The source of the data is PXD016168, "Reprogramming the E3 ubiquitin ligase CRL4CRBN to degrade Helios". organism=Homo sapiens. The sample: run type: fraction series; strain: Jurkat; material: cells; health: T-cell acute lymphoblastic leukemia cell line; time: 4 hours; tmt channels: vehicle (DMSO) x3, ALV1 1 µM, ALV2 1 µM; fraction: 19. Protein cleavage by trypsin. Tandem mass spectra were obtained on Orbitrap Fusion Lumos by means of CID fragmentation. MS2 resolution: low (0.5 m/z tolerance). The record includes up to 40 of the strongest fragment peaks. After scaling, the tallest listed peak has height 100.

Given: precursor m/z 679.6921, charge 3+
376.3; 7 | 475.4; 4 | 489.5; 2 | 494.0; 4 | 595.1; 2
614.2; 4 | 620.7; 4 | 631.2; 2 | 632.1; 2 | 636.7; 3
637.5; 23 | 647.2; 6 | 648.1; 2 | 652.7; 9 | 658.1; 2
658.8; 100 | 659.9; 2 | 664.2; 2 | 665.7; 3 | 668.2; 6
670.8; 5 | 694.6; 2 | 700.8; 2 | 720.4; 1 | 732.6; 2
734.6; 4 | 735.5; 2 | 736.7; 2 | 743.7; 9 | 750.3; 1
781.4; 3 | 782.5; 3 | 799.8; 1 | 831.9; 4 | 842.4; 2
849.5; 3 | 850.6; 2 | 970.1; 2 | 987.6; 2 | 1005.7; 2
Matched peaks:
m/z 376.3: y1 +K(+229.16)
m/z 475.4: y2 +V
m/z 734.6: y4 +C(+57.02)V
m/z 849.5: y5 +D
m/z 494.0: y6^2+ +H
m/z 652.7: b9^2+
m/z 732.6: b10^2+ +C(+57.02)
m/z 735.5: y4 isotope
Possible peptides:
* (+229.16)-M(+15.99)LTEAIM(+15.99)HDC(+57.02)VVK(+229.16) (confidence 0.90)
Mods: a TMT 6/10/11-plex tag on the N-terminus, oxidation on M1, oxidation on M7, carbamidomethylation on C10 and a TMT 6/10/11-plex tag on K13
Theoretical neutral mass: 2036.0510 Da
Share of listed intensity explained: 14%
Backbone bonds with an ion: 6 of 12
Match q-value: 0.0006
Neutral mass: 2036.054 Da
Residues whose order the peaks leave open: M1-M7